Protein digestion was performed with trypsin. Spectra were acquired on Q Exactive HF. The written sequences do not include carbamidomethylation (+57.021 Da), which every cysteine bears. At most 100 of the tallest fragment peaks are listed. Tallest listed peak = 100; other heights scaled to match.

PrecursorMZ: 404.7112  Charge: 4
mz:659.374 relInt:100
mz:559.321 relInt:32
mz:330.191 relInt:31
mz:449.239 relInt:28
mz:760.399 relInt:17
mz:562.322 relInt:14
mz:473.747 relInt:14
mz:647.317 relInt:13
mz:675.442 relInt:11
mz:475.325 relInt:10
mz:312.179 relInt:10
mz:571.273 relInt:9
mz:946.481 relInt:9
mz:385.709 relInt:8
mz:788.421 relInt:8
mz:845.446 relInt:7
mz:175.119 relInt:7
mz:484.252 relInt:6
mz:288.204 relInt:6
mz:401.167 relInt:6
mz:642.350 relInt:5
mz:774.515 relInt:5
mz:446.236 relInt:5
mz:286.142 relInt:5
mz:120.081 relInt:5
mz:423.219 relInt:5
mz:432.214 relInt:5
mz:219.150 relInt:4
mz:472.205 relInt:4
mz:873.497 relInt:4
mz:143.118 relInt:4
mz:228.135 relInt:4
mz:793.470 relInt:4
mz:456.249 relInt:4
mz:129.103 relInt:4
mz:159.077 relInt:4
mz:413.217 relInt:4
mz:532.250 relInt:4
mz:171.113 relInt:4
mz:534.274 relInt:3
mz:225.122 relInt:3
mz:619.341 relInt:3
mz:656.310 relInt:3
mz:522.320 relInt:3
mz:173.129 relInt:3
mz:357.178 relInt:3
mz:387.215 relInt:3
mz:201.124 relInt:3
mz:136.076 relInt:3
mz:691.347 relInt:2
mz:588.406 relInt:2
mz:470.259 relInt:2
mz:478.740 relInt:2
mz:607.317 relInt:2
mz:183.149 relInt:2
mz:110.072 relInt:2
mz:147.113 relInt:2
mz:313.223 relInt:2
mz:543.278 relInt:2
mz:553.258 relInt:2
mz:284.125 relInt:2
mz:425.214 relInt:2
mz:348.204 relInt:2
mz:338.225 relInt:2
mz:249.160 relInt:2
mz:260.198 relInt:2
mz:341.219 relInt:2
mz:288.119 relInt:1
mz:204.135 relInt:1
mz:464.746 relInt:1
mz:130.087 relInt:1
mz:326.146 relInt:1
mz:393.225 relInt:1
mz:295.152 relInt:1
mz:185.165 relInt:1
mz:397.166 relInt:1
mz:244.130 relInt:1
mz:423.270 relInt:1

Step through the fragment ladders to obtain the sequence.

The precursor at m/z 404.7112 with charge 4+ has a neutral mass of 1614.816 Da.

y ions in order from the C-terminus, measured from water plus a proton (19.018):
y1 175.119: +156.101 = R
y2 312.179: +137.060 = H
y3 449.239: +137.060 = H
y4 562.322: +113.083 = L/I
y5 659.374: +97.052 = P
y6 788.421: +129.047 = E
y7 845.446: +57.025 = G
y8 946.481: +101.035 = T
Interval from the last y ion to the full peptide (MH+): 669.34 = an unresolved gap

The b series is read from the N-terminus and starts from a proton (1.007):
b2 171.113: +170.106 = a gap that fits A + V, or G + L/I (order open)
b3 228.135: +57.022 = G
b4 341.219: +113.084 = L/I
b5 456.249: +115.030 = D
b6 571.273: +115.024 = D

Across the two ladders, b 571.273 to the complement of y 946.481: 99.08 = V

Reading, N- to C-terminus: [gap 170.106]GLDDVTGEPLHHR (unresolved stretches are given as masses). L is written for L/I.

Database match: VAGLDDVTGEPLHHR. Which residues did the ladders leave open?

170.106: VA, 170.106 by calculation
Total: 1614.811 Da calculated, 1614.816 Da from the precursor.

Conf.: very strong, 99%
Annotated peaks:
659.374	y(5)
330.191	y(5)++
449.239	y(3)
562.322	y(4)
473.747	y(8)++
312.179	y(2)
571.273	b(6)
946.481	y(8)
385.709	y(6)-H2O++
788.421	y(6)
845.446	y(7)
175.119	y(1)
401.167	internal GLDD
642.350	y(5)-NH3
286.142	internal GLD
423.219	y(7)++
432.214	y(3)-NH3
143.118	a(2)
228.135	b(3)
456.249	b(5)
159.077	internal TG
171.113	b(2)
225.122	y(3)++
173.129	internal VT-CO
357.178	internal AGLD
201.124	internal VT
110.072	imm(H)
313.223	a(4)
543.278	a(6)
553.258	b(6)-H2O
284.125	internal GEP
348.204	internal PLH
341.219	b(4)
288.119	internal TGE
464.746	y(8)-H2O++
295.152	y(2)-NH3